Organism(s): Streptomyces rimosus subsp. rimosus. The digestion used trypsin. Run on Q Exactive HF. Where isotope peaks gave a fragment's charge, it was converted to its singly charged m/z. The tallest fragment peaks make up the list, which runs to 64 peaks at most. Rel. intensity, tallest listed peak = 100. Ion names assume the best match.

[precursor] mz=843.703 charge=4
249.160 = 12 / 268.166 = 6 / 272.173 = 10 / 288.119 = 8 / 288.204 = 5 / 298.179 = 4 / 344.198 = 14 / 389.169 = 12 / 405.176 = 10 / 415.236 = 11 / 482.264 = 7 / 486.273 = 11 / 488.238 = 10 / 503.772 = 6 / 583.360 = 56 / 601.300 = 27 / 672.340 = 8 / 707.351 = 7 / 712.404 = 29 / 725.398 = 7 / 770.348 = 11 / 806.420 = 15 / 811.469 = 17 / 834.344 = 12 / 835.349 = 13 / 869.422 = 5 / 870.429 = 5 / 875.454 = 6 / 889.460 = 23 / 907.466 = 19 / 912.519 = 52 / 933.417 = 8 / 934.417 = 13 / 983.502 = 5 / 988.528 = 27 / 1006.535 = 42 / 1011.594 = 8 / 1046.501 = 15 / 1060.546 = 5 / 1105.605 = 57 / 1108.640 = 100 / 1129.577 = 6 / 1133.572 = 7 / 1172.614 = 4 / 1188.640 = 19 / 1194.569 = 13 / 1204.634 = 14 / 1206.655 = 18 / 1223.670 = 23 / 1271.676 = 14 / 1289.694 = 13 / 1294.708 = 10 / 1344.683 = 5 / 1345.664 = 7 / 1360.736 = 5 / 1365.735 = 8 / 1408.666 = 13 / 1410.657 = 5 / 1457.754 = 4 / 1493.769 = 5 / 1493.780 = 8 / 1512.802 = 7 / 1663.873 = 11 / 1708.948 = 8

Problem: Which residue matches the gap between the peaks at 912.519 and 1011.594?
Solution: That is a gap of 99.075, so it matches valine (V) (residue mass 99.068).

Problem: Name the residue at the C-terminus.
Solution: The residue is arginine (R).

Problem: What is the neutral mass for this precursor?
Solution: By the relation M = (m/z − 1.00728) × 4, M is 3370.783 Da.

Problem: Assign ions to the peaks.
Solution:
272.173 → y2
583.360 → y5
712.404 → y6
811.469 → y7
912.519 → y8
1011.594 → y9
1108.640 → y10
1223.670 → y11
1294.708 → y12
1365.735 → y13
1512.802 → y14
1708.948 → y16
707.351 → b8
806.420 → b9
907.466 → b10
1006.535 → b11
503.772 → b11²⁺
1105.605 → b12
1206.655 → b13
1493.769 → b16
1663.873 → b18
889.460 → b10-H2O
988.528 → b11-H2O
1188.640 → b13-H2O
1289.694 → b14-H2O
1360.736 → b15-H2O
268.166 → internal VAP
288.119 → internal TAD
298.179 → internal PVT
344.198 → internal PVF
389.169 → internal TTAD
405.176 → internal FAAD
415.236 → internal APVF
486.273 → internal PVFAA
601.300 → internal PVFAAD

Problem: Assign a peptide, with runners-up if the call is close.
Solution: ALAGAGHEVTVVTTADVAPVFAADPVTVEPTLPR
Chance of being right: 99%

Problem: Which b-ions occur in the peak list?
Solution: b8, b9, b10, b11, b12, b13, b16 and b18.